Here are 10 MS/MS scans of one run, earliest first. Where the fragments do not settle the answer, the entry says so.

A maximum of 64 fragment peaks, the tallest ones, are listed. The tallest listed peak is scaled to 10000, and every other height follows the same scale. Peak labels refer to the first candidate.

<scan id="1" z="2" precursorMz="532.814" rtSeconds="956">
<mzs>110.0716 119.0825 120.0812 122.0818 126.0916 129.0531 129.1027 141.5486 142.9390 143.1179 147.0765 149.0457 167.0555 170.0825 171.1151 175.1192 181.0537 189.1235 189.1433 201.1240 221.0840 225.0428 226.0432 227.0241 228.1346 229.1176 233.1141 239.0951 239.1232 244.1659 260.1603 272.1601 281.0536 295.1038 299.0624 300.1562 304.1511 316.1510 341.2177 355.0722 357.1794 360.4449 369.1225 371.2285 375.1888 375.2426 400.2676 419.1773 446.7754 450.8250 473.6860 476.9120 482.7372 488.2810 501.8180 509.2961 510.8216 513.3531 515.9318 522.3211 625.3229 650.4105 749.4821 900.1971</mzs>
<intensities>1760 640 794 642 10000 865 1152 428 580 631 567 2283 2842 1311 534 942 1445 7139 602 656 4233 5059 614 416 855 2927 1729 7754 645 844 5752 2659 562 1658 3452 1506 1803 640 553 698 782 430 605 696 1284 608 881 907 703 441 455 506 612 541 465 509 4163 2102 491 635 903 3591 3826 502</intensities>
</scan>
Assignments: 244.17 (y(2)+); 400.27 (y(3)+); 513.35 (y(4)+); 650.41 (y(5)+); 749.48 (y(6)+); 375.24 (y(6)++); 316.15 (b(2)+); 129.10 (y(1)-H2O+); 110.07 (Imm-H)
Peptide call: TK[+86.0004]VHIRPK - 90%
Modified residues: malonylation on K2 | Matched intensity: 14% | Taxon: Mus musculus

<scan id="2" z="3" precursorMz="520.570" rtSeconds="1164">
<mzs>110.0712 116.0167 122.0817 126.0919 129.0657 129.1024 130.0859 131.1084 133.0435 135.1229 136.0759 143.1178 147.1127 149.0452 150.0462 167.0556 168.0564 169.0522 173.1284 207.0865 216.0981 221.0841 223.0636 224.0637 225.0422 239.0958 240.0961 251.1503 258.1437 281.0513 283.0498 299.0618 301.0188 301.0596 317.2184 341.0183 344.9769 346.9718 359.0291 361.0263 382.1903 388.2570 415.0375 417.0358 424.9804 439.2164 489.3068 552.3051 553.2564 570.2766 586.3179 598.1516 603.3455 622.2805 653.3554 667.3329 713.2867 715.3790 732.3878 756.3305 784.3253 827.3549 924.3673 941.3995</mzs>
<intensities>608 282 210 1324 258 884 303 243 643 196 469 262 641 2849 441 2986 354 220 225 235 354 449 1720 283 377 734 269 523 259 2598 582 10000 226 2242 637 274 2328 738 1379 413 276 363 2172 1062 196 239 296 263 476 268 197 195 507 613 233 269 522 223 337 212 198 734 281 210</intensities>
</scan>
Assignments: 147.11 (y(1)+); 251.15 (b(2)+); 382.19 (b(3)+); 439.22 (b(4)+); 553.26 (b(5)+); 713.29 (b(6)+); 784.33 (b(7)+); 129.10 (y(1)-H2O+); 130.09 (y(1)-NH3+); 258.14 (y(4)-H2O++); 756.33 (a(7)+); 110.07 (Imm-H); 133.04 (Imm-C(cam))
Peptide call: IHMGNC[+57.0215]AENTAK[+86.0004]K - 90%
Modified residues: carbamidomethylation on C6 and malonylation on K12 | Matched intensity: 11% | Taxon: Mus musculus

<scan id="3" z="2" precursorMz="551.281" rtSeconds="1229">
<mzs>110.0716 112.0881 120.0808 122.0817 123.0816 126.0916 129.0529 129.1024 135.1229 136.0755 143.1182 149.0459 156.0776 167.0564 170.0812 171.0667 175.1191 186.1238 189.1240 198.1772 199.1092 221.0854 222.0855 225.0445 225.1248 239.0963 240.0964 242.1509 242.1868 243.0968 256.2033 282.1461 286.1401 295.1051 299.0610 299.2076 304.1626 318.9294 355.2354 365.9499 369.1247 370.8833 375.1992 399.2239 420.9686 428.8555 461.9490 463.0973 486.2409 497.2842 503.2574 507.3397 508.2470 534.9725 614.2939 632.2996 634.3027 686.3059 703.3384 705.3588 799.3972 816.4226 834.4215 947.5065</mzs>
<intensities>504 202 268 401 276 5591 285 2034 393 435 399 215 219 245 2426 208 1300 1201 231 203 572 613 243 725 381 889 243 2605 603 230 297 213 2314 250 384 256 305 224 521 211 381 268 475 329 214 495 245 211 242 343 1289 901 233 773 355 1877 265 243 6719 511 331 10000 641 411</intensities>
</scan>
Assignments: 175.12 (y(1)+); 304.16 (y(2)+); 375.20 (y(3)+); 503.26 (y(4)+); 632.30 (y(5)+); 703.34 (y(6)+); 816.42 (y(7)+); 286.14 (b(2)+); 399.22 (b(3)+); 614.29 (y(5)-H2O+); 686.31 (y(6)-NH3+); 799.40 (y(7)-NH3+); 112.09 (Imm-R-NH3)
Peptide call: AK[+86.0004]LAEQAER - 99%
Modified residues: malonylation on K2 | Matched intensity: 45%

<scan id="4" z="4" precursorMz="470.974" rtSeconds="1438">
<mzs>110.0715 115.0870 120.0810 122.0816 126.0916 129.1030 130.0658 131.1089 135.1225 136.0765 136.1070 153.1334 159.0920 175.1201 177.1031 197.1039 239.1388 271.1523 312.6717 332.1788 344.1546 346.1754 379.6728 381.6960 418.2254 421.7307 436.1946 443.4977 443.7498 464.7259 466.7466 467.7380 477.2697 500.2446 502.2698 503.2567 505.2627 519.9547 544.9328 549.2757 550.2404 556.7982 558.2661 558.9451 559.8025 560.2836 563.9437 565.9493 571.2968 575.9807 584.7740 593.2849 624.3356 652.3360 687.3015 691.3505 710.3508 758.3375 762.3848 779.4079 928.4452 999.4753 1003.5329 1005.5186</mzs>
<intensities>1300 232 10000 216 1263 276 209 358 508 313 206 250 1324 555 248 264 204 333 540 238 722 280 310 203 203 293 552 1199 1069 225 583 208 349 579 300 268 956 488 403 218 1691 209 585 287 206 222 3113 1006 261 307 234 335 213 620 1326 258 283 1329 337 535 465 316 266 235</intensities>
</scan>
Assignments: 175.12 (y(1)+); 436.19 (y(3)+); 550.24 (y(4)+); 687.30 (y(5)+); 344.15 (y(5)++); 758.34 (y(6)+); 379.67 (y(6)++); 418.23 (b(4)+); 652.34 (b(6)+); 177.10 (a(2)+); 624.34 (a(6)+); 271.15 (internal GGR); 110.07 (Imm-H); 120.08 (Imm-F); 159.09 (Imm-W)
Peptide call: FGGRPHWAK[+86.0004]AHNC[+57.0215]TR - 99%
Modified residues: malonylation on K9 and carbamidomethylation on C13 | Matched intensity: 48% | Taxon: Mus musculus

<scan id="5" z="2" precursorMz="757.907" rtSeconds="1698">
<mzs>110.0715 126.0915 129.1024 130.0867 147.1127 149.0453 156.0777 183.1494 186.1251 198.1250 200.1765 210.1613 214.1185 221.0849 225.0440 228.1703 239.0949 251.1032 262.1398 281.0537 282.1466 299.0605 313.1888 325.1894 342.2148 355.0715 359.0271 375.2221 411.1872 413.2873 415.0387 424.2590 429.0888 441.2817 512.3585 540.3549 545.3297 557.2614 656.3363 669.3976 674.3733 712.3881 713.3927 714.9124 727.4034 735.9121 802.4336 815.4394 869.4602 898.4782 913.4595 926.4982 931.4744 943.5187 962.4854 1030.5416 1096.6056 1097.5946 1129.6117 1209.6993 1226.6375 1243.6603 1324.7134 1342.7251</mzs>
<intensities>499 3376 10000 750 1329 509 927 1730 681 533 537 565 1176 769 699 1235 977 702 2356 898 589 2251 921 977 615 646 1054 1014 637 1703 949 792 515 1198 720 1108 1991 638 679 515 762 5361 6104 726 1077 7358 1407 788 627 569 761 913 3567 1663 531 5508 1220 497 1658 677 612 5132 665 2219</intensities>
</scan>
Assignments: 147.11 (y(1)+); 262.14 (y(2)+); 375.22 (y(3)+); 228.17 (b(2)+); 342.21 (b(3)+); 441.28 (b(4)+); 540.35 (b(5)+); 669.40 (b(6)+); 926.50 (b(8)+); 129.10 (y(1)-H2O+); 130.09 (y(1)-NH3+); 210.16 (b(2)-H2O+); 325.19 (b(3)-NH3+); 424.26 (b(4)-NH3+); 200.18 (a(2)+); 413.29 (a(4)+); 512.36 (a(5)+)
Peptide call: KVNVVEQEK[+86.0004]IDK - 90%
Modified residues: malonylation on K9 | Matched intensity: 26%

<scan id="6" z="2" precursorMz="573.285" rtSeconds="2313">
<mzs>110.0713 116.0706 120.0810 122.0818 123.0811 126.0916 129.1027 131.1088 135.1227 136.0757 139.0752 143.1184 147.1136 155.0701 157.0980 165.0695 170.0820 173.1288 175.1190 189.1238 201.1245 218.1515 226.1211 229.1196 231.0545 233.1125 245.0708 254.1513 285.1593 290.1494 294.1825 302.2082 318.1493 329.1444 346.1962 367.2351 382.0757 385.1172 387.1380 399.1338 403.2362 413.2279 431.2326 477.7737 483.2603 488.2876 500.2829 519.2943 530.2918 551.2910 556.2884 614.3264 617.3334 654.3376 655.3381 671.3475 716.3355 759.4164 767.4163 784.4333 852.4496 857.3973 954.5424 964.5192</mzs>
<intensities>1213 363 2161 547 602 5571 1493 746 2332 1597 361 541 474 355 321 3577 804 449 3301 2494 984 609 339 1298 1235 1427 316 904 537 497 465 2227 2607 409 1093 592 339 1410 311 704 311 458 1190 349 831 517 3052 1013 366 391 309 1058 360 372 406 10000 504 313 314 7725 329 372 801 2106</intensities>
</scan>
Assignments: 175.12 (y(1)+); 290.15 (y(2)+); 500.28 (y(4)+); 614.33 (y(5)+); 671.35 (y(6)+); 784.43 (y(7)+); 483.26 (y(4)-NH3+)
Peptide call: M[+15.9949]K[+86.0004]IGNPLDR - 99%
Modified residues: oxidation on M1 and malonylation on K2 | Matched intensity: 33% | Taxon: Mus musculus

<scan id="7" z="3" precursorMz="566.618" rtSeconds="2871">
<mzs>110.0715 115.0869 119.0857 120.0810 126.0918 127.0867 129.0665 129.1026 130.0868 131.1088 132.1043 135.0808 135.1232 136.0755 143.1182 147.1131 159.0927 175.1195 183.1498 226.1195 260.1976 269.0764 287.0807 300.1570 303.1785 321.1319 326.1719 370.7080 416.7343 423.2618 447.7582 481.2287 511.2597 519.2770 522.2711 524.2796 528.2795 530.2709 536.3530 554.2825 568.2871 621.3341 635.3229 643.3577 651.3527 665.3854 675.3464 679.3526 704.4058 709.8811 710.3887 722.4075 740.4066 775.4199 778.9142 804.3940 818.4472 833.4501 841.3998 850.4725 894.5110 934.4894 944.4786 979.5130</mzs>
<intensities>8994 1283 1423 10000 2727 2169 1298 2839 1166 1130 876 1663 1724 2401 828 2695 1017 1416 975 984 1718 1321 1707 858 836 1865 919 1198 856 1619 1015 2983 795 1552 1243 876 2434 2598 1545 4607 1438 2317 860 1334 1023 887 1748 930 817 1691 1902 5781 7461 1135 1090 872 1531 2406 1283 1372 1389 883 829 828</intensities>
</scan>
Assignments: 147.11 (y(1)+); 260.20 (y(2)+); 423.26 (y(3)+); 536.35 (y(4)+); 665.39 (y(5)+); 722.41 (y(6)+); 850.47 (y(7)+); 979.51 (y(8)+); 129.10 (y(1)-H2O+); 130.09 (y(1)-NH3+); 704.41 (y(6)-H2O+); 833.45 (y(7)-NH3+); 416.73 (y(7)-H2O++); 326.17 (b(2)-NH3+); 300.16 (internal GEL); 120.08 (Imm-F); 136.08 (Imm-Y)
Peptide call: KK[+86.0004]NDFEQGELYLK - 50% / K[+86.0004]KNDFEQGELYLK - 45%
These differ only in where the modification sits.
Taxon: Mus musculus

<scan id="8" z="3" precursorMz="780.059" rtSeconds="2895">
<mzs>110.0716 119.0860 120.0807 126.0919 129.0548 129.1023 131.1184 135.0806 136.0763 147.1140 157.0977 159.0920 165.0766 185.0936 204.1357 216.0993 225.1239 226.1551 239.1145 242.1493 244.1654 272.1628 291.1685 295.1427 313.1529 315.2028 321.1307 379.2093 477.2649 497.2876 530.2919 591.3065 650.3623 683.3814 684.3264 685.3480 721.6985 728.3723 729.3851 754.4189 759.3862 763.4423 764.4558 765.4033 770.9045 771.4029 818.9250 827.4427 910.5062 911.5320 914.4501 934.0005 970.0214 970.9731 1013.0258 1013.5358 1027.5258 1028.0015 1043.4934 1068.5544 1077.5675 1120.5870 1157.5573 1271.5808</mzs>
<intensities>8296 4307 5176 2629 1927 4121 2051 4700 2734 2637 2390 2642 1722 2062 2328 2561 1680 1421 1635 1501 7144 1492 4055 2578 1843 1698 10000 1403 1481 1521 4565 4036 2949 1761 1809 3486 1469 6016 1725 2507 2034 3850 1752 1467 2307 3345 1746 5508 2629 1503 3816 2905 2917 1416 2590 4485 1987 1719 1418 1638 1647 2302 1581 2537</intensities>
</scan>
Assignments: 147.11 (y(1)+); 204.14 (y(2)+); 291.17 (y(3)+); 477.26 (y(5)+); 591.31 (y(6)+); 728.37 (y(7)+); 914.45 (y(8)+); 1043.49 (y(9)+); 1271.58 (y(11)+); 242.15 (b(2)+); 379.21 (b(3)+); 129.10 (y(1)-H2O+); 684.33 (y(12)-NH3++); 225.12 (b(2)-NH3+); 110.07 (Imm-H); 120.08 (Imm-F); 159.09 (Imm-W)
Peptide call: IQHTK[+86.0004]IFINNEWHNSVSGK - 99%
Modified residues: malonylation on K5 | Matched intensity: 30% | Taxon: Mus musculus

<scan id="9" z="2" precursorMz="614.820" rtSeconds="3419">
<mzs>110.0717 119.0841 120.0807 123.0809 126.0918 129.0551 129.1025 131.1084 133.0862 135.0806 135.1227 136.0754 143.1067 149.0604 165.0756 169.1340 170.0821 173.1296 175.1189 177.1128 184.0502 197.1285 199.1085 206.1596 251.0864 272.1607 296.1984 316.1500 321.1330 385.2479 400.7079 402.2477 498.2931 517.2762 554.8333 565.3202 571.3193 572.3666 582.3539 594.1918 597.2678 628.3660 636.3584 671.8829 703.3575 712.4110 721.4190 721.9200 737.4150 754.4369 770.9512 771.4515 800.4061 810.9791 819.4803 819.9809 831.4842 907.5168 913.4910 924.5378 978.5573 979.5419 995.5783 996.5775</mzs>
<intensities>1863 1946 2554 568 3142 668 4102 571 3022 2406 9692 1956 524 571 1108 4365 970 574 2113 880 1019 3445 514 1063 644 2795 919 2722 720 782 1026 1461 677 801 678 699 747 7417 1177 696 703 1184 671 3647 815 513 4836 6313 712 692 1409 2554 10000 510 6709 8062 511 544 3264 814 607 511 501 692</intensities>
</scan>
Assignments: 175.12 (y(1)+); 402.25 (y(4)+); 517.28 (y(5)+); 703.36 (y(6)+); 800.41 (y(7)+); 400.71 (y(7)++); 913.49 (y(8)+); 316.15 (b(2)+)
Peptide call: TK[+86.0004]LPWDAVGR - 99%
Modified residues: malonylation on K2 | Matched intensity: 17% | Taxon: Mus musculus

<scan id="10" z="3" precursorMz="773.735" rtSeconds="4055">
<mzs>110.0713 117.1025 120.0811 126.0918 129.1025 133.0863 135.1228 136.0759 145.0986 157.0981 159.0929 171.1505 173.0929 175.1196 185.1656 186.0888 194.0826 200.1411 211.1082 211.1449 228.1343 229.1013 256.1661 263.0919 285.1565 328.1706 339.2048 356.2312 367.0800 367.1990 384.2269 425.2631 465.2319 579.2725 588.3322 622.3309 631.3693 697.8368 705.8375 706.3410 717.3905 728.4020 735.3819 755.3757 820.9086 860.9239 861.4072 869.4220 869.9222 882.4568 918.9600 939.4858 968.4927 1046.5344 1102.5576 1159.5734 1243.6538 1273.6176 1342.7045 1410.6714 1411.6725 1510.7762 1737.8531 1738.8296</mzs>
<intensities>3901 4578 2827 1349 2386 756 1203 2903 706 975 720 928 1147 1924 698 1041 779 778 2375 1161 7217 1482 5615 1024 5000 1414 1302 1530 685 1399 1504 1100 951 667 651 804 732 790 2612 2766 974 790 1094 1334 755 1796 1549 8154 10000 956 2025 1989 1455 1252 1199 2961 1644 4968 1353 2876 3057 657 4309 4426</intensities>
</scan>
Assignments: 175.12 (y(1)+); 425.26 (y(3)+); 588.33 (y(4)+); 882.46 (y(6)+); 939.49 (y(7)+); 1102.56 (y(8)+); 1159.57 (y(9)+); 1273.62 (y(10)+); 1410.67 (y(11)+); 705.84 (y(11)++); 755.38 (y(12)++); 820.91 (y(13)++); 1737.85 (y(14)+); 869.42 (y(14)++); 918.96 (y(15)++); 968.49 (y(16)++); 1046.53 (y(18)++); 228.13 (b(2)+); 285.16 (b(3)+); 384.23 (b(4)+); 211.11 (b(2)-NH3+); 367.20 (b(4)-NH3+); 200.14 (a(2)+); 356.23 (a(4)+); 129.10 (internal GV-CO); 157.10 (internal GV); 186.09 (internal QG); 229.10 (internal PM); 256.17 (internal GVV); 328.17 (internal VPM); 465.23 (internal PMVH); 579.27 (internal PMVHN); 110.07 (Imm-H); 120.08 (Imm-F); 136.08 (Imm-Y); 706.34 (y(11)++ isotope); 869.92 (y(14)++ isotope); 1411.67 (y(11)+ isotope)
Peptide call: VQGVVVPMVHNGYGFFYHIR - 99%
Modified residues: none | Matched intensity: 75% | Taxon: Mus musculus

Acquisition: This sample is of Mus musculus origin. The study asks how the mitochondrial enzyme ACSF3 drives daily rhythms of protein lysine malonylation and hepatic metabolism. Livers from control shRNA and Acsf3 knockdown mice were collected around the clock, spiked with a common heavy SILAC liver reference, and malonylated peptides were enriched and quantified. Liver extracts in 8 M urea with inhibitors, mixed with heavy SILAC reference, reduced, alkylated, LysC/trypsin digested, HLB desalted; anti-malonyl-lysine immunoaffinity enrichment; nanoLC C18 90-min gradient on Orbitrap Exploris 480. The sample: material: liver; genotype: Acsf3 knockdown (sh-Acsf3); time: 21 hour; extract: anti-malonyl-lysine antibody enrichment; spike-in: heavy SILAC liver reference mix. Protease for the digest: trypsin. Measured on Orbitrap Exploris 480 (HCD).